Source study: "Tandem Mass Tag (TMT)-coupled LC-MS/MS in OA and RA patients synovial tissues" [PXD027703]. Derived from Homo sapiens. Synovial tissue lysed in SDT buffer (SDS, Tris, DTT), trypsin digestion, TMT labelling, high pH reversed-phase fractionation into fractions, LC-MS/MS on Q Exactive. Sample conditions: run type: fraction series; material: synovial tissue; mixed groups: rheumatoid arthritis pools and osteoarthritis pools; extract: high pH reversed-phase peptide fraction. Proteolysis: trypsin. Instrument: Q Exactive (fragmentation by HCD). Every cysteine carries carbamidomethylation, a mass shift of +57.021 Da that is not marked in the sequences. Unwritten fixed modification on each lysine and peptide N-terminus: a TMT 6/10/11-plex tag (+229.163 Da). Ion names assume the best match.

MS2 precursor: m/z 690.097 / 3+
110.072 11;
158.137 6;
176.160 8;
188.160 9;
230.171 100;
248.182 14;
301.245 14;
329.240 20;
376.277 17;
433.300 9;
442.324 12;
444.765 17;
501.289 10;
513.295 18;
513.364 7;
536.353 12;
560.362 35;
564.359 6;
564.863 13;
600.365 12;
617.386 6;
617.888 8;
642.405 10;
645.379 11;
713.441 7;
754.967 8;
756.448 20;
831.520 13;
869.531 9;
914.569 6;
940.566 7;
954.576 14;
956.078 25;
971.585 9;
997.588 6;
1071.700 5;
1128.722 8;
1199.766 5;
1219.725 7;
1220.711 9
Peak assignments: 376.277 y(1); 560.362 y(3); 1071.700 y(6); 536.353 y(6)++; 1128.722 y(7); 564.863 y(7)++; 1199.766 y(8); 329.240 b(1); 442.324 b(2); 513.364 b(3); 642.405 b(4); 756.448 b(5); 869.531 b(6); 940.566 b(7); 997.588 b(8); 754.967 b(11)++; 301.245 a(1); 230.171 cleaved tag
Suggested sequence: VLAENLAGPGKPSK
Assignment confidence: 0.99
Mods: only the fixed ones
Elemental formula: C85[13C]12H165N20[15N]3O25
Calculated monoisotopic mass: 2067.2661 Da
Matched intensity: 57%
Backbone bonds with an ion: 10 of 13
From protein: Titin (TTN, Q8WZ42)
Position in protein: 14884-14897
Organism: Homo sapiens
Stretches of unproven order: P9-K11, P12-S13